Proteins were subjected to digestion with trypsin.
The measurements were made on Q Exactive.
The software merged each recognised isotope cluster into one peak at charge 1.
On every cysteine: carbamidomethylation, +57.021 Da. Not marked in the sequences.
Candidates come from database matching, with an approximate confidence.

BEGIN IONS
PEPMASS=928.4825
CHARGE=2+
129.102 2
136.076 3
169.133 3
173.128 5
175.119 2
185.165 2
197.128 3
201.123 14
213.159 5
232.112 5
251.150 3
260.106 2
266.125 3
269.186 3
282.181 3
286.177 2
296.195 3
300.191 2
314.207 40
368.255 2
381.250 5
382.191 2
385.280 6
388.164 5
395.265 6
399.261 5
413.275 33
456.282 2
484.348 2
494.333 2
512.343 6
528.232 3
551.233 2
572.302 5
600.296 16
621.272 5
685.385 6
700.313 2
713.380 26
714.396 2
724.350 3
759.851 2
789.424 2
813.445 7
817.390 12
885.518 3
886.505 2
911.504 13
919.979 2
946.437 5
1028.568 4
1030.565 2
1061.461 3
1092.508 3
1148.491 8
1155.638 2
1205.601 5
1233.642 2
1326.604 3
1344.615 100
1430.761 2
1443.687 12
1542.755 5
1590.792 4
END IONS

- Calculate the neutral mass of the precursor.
  Mass (neutral) 1854.950 Da, computed as (m/z − 1.00728) × 2.

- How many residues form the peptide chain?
  17 amino acid residues.

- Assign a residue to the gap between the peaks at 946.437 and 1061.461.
  For a gap of 115.024, the match is aspartate (D), with residue mass 115.027.

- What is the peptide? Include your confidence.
  SLIVVPVSDEPVSEEEK - 0.99

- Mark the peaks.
  129.10 (y1-H2O) | 169.13 (VP-CO internal) | 173.13 (a2) | 185.17 (IV-CO internal) | 197.13 (VP internal) | 201.12 (b2) | 213.16 (IV internal) | 296.20 (b3-H2O) | 314.21 (b3) | 385.28 (a4) | 395.27 (b4-H2O) | 413.28 (b4) | 484.35 (a5) | 494.33 (b5-H2O) | 512.34 (b5) | 528.23 (PVSDE internal) | 621.27 (y5) | 817.39 (y7) | 946.44 (y8) | 1061.46 (y9) | 1148.49 (y10) | 1326.60 (y12-H2O) | 1344.62 (y12) | 1443.69 (y13) | 1542.76 (y14)

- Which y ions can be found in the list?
  y5, y7, y8, y9, y10, y12, y13 and y14.

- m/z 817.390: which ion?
  The ion observed at m/z 817.390 is y7. It represents the last 7 residues (PVSEEEK), charge 1+.